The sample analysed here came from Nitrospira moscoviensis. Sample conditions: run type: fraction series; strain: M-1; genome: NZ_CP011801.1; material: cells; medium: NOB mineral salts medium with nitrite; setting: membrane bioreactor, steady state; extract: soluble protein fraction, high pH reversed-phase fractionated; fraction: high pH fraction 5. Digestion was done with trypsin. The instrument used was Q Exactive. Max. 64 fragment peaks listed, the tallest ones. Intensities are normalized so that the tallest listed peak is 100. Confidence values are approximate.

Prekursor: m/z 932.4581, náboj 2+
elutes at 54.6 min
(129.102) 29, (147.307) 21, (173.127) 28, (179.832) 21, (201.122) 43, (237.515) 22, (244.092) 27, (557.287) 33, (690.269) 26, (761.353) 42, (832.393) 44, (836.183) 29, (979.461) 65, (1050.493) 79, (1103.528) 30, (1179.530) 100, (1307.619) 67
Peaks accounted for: y11+ (1179.530); y10+ (1050.493); y12+ (1307.619); y9+ (979.461); y8+ (832.393); b2+ (201.122); y7+ (761.353); b5+ (557.287); a2+ (173.127); internal EN (244.092)
Best candidate: SLENLKEAFAGESQANR, probability 90%
Elemental formula: C78H126N24O29
Error: -5.7 ppm
Matched intensity: 75%
Bond coverage: 7 of 16
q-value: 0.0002
Neutral mass: 1862.902 Da
Stretches of unproven order: S1-L2, E3-L5, G11-R17